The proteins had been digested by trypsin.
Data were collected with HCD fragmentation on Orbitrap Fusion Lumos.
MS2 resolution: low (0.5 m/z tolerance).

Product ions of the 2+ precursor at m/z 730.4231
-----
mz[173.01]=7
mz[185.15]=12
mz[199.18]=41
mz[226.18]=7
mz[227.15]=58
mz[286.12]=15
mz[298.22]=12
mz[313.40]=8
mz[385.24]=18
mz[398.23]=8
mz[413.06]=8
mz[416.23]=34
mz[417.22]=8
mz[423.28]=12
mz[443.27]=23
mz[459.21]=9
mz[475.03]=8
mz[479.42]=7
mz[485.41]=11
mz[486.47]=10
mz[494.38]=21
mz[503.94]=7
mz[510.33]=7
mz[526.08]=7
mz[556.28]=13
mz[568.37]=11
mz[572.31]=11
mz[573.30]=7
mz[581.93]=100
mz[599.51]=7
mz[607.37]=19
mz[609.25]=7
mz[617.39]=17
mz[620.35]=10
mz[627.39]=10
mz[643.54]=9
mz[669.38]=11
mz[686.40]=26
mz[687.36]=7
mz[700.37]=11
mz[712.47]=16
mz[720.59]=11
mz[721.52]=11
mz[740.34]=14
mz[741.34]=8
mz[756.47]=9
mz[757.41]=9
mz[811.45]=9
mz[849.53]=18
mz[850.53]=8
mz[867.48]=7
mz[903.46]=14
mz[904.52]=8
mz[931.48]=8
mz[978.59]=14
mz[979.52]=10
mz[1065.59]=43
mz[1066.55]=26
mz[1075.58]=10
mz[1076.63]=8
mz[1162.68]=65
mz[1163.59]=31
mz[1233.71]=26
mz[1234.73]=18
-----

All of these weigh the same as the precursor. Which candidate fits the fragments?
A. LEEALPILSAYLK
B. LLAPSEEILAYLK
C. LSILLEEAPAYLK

Which one? B, LLAPSEEILAYLK. Matches (b and y ions) = 6 for A, 14 for B and 3 for C.

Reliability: 99%
Fragment assignments: y3 +YLK 423.28, y4 +A 494.38, y5 +L 607.37, y6 +I 720.59, y7 +E 849.53, y8 +E 978.59, y9 +S 1065.59, y10 +P 1162.68, y10(2+) 581.93, y11 +A 1233.71, y11(2+) 617.39, b2 +LL 227.15, b3 +A 298.22, b7 740.34, y7-H2O(2+) 416.23, a2 199.18, precursor-H2O(2+) 721.52, b7 isotope 741.34, y7 isotope 850.53, y8 isotope 979.52, y9 isotope 1066.55, y10 isotope 1163.59, y11 isotope 1234.73